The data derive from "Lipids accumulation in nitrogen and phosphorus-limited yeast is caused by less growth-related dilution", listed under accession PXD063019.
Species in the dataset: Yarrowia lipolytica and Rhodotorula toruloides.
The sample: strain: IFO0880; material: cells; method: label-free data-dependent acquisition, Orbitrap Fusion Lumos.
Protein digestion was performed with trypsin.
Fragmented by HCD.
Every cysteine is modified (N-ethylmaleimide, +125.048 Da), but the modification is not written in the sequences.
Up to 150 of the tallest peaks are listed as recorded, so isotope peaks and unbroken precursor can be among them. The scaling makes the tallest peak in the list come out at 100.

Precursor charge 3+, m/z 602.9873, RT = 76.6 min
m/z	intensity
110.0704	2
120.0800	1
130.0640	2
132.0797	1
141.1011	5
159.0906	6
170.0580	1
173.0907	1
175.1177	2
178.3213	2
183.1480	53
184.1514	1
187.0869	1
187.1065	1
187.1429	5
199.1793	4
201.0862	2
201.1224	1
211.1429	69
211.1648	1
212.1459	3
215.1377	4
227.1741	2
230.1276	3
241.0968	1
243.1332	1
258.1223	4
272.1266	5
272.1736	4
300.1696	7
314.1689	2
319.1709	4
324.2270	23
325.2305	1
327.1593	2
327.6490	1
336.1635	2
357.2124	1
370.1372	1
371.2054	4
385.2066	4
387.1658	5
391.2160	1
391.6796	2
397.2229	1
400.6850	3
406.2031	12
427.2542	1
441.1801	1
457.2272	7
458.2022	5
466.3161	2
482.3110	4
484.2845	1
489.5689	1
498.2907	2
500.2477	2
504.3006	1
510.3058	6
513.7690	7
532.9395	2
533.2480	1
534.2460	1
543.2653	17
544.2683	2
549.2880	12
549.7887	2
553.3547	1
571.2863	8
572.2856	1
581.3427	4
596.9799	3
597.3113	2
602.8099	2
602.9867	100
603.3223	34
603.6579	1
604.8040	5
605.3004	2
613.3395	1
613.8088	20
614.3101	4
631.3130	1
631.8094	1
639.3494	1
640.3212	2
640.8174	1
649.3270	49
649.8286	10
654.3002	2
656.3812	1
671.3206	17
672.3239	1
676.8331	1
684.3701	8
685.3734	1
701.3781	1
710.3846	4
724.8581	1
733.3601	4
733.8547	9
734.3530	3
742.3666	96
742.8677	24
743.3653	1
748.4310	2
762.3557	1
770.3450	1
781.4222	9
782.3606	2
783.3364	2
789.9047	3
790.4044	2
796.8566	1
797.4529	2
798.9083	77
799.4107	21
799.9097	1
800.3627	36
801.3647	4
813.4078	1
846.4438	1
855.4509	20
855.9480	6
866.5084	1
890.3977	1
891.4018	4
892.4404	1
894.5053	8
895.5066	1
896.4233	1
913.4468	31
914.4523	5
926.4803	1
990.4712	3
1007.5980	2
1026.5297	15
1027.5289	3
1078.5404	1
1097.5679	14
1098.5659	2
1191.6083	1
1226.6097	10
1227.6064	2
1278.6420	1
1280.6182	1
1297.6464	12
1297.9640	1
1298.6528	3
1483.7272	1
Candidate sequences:
1. PLIWAEALIEQHSGSR (prob. 0.99)
Modifications: none | Formula: C81H127N23O24 | Bonds covered: 14 of 15 | Order taken from the database: G14-S15
Assignments: 110.0704 is imm(H); 159.0906 is imm(W); 173.0907 is int(AE-CO); 175.1177 is y(1); 183.1480 is a(2); 184.1514 is a(2) isotope; 199.1793 is int(LI-CO); 201.0862 is int(AE); 211.1429 is b(2); 212.1459 is b(2) isotope; 215.1377 is int(IE-CO); 227.1741 is int(LI); 230.1276 is int(WA-CO); 243.1332 is int(IE); 258.1223 is int(WA); 272.1736 is int(IW-CO); 300.1696 is int(IW); 314.1689 is int(EAL); 319.1709 is y(3); 324.2270 is b(3); 325.2305 is b(3) isotope; 327.1593 is y(6)-H2O++; 327.6490 is y(6)-NH3++; 336.1635 is y(6)++; 371.2054 is int(IWA); 385.2066 is int(AEAL); 387.1658 is int(WAE); 391.6796 is y(7)-H2O++; 400.6850 is y(7)++; 406.2031 is y(4); 427.2542 is int(EALI); 457.2272 is y(8)++; 458.2022 is int(WAEA); 482.3110 is a(4); 500.2477 is int(IWAE); 510.3058 is b(4); 513.7690 is y(9)++; 532.9395 is y(14)+++; 543.2653 is y(5); 544.2683 is y(5) isotope; 549.2880 is y(10)++; 549.7887 is y(10)++ isotope; 581.3427 is b(5); 596.9799 is prec-H2O+++; 597.3113 is prec-H2O+++ isotope; 602.9867 is prec+++; 603.3223 is prec+++ isotope; 603.6579 is prec+++ 2nd isotope; 604.8040 is y(11)-H2O++; 605.3004 is y(11)-H2O++ isotope; 613.8088 is y(11)++; 614.3101 is y(11)++ isotope; 640.3212 is y(12)-H2O++; 640.8174 is y(12)-H2O++ isotope; 649.3270 is y(12)++; 649.8286 is y(12)++ isotope; 654.3002 is y(6)-NH3; 671.3206 is y(6); 672.3239 is y(6) isotope; 701.3781 is b(12)++; 710.3846 is b(6); 733.3601 is y(13)-H2O++; 733.8547 is y(13)-NH3++; 734.3530 is y(13)-NH3++ isotope; 742.3666 is y(13)++; 742.8677 is y(13)++ isotope; 743.3653 is y(13)++ 2nd isotope; 781.4222 is b(7); 783.3364 is y(7)-NH3; 789.9047 is y(14)-H2O++; 790.4044 is y(14)-H2O++ isotope; 798.9083 is y(14)++; 799.4107 is y(14)++ isotope; 799.9097 is y(14)++ 2nd isotope; 800.3627 is y(7); 801.3647 is y(7) isotope; 846.4438 is y(15)-H2O++; 855.4509 is y(15)++; 855.9480 is y(15)++ isotope; 866.5084 is a(8); 894.5053 is b(8); 895.5066 is b(8) isotope; 896.4233 is y(8)-NH3; 913.4468 is y(8); 914.4523 is y(8) isotope; 1007.5980 is b(9); 1026.5297 is y(9); 1027.5289 is y(9) isotope; 1097.5679 is y(10); 1098.5659 is y(10) isotope; 1226.6097 is y(11); 1227.6064 is y(11) isotope; 1280.6182 is y(12)-NH3; 1297.6464 is y(12); 1298.6528 is y(12) isotope; 1483.7272 is y(13)